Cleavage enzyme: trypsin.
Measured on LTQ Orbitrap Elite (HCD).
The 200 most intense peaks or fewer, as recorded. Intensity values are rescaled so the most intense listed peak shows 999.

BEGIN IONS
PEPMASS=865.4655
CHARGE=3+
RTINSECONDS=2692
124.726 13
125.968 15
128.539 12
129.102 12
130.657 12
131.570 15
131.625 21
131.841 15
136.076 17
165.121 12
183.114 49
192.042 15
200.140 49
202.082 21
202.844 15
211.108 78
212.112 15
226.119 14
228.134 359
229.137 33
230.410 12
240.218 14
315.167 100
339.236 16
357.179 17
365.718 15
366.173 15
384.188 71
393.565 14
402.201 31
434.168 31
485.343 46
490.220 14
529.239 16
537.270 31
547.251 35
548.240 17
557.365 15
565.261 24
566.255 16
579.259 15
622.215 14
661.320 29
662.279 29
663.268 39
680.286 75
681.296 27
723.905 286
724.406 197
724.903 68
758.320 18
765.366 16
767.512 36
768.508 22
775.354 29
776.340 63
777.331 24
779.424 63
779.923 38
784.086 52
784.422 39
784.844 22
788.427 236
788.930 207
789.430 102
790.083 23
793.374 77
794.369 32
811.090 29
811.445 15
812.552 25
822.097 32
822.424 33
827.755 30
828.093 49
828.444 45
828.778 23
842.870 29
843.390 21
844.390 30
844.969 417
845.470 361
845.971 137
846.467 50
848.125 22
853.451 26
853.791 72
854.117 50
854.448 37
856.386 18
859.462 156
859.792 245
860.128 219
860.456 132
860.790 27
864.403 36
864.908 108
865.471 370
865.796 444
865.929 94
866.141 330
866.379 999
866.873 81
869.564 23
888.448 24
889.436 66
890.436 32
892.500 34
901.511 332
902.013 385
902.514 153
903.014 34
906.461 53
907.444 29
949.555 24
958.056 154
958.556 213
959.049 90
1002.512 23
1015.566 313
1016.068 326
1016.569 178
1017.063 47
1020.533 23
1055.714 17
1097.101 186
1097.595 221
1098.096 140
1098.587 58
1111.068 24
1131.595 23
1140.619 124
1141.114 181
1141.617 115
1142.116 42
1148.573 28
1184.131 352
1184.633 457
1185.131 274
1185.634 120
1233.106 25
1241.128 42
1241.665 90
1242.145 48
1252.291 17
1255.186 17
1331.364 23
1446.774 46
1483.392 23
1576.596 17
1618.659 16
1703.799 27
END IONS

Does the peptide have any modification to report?
No, none.

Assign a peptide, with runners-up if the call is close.
LNSSYDLLIEPQSHETPGKPLKK
ID confidence: firm, 99%
Alternative assignments: none in contention

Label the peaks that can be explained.
129.102: y1-H2O+
136.076: immonium Y
200.140: a2+
202.082: internal-NS
211.108: b2-NH3+
212.112: b2-NH3+ 13C
226.119: internal-PQ
228.134: b2+
229.137: b2+ 13C
315.167: b3+
339.236: internal-KPL
384.188: b4-H2O+
402.201: b4+
485.343: y4+
537.270: a5+
547.251: b5-H2O+
548.240: b5-NH3+
565.261: b5+
662.279: b6-H2O+
663.268: b6-NH3+
680.286: b6+
723.905: y13++
724.406: y13++ 13C
724.903: y13++ 13C2
767.512: y7+
775.354: b7-H2O+
776.340: b7-NH3+
779.424: y14-H2O++
779.923: y14-H2O++ 13C
788.427: y14++
788.930: y14++ 13C
789.430: y14++ 13C2
793.374: b7+
844.969: y15++
845.470: y15++ 13C
845.971: y15++ 13C2
846.467: y15++ 13C3
859.462: precursor-H2O+++
859.792: precursor-H2O+++ 13C
860.128: precursor-H2O+++ 13C2
860.456: precursor-H2O+++ 13C3
865.471: precursor+++
888.448: b8-H2O+
889.436: b8-NH3+
890.436: b8-NH3+ 13C
892.500: y16-H2O++
901.511: y16++
902.013: y16++ 13C
902.514: y16++ 13C2
903.014: y16++ 13C3
906.461: b8+
958.056: y17++
958.556: y17++ 13C
1002.512: b9-NH3+
1015.566: y18++
1016.068: y18++ 13C
1016.569: y18++ 13C2
1017.063: y18++ 13C3
1097.101: y19++
1097.595: y19++ 13C
1098.096: y19++ 13C2
1131.595: y20-H2O++
1140.619: y20++
1141.114: y20++ 13C
1141.617: y20++ 13C2
1142.116: y20++ 13C3
1148.573: b10+
1184.131: y21++
1184.633: y21++ 13C
1185.131: y21++ 13C2
1185.634: y21++ 13C3

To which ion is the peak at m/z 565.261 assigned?
It is b5+ at m/z 565.261: the first 5 residues (LNSSY), charge 1+.

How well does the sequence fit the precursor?
Using the theoretical m/z of 865.4657, one obtains an error of -0.2 ppm.

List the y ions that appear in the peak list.
y4, y7, y13, y14, y15, y16, y17, y18, y19, y20 and y21.

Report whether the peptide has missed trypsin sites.
Yes: after K22 (1 in all).